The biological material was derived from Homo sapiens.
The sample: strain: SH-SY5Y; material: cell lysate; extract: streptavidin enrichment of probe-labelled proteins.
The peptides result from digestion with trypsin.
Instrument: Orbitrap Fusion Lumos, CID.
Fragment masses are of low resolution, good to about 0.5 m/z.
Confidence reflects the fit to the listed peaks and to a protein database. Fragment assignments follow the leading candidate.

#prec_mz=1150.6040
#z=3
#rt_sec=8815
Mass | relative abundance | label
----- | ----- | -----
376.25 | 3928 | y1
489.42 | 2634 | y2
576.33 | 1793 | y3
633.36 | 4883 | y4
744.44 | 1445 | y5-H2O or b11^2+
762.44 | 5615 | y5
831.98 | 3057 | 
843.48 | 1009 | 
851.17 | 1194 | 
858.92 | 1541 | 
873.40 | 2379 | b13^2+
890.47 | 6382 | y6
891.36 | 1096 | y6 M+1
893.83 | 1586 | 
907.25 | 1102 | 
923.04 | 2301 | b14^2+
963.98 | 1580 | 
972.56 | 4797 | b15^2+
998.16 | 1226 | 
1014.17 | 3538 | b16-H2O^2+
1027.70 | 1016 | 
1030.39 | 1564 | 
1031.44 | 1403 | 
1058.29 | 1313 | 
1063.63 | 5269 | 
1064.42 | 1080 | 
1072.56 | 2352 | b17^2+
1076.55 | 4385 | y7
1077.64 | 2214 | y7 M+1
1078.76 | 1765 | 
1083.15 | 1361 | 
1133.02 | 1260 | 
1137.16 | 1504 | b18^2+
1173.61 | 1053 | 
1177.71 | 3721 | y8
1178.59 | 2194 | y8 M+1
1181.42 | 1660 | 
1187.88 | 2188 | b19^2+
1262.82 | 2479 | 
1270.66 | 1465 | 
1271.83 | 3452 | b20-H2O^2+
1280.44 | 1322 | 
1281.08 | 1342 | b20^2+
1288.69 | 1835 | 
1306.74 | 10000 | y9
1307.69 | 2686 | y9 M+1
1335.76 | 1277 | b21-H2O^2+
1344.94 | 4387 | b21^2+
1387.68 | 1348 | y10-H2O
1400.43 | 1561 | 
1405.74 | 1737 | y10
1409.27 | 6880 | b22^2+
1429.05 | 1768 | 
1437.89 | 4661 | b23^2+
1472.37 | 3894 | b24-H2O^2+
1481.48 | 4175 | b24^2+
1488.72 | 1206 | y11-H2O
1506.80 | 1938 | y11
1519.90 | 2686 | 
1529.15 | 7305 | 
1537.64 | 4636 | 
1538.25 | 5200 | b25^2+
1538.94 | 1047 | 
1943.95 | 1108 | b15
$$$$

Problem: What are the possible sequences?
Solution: MLLADQGQSWK(tmt)EEVVTVETWQEGSLK(tmt) - confident, 99%

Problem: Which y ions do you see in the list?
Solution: y1, y2, y3, y4, y5, y6, y7, y8, y9, y10 and y11.

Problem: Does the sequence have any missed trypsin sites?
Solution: 1 found, after K11.

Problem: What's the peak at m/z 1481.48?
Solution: m/z 1481.48 corresponds to b24^2+, i.e. the first 24 residues (MLLADQGQSWKEEVVTVETWQEGS), charge 2+.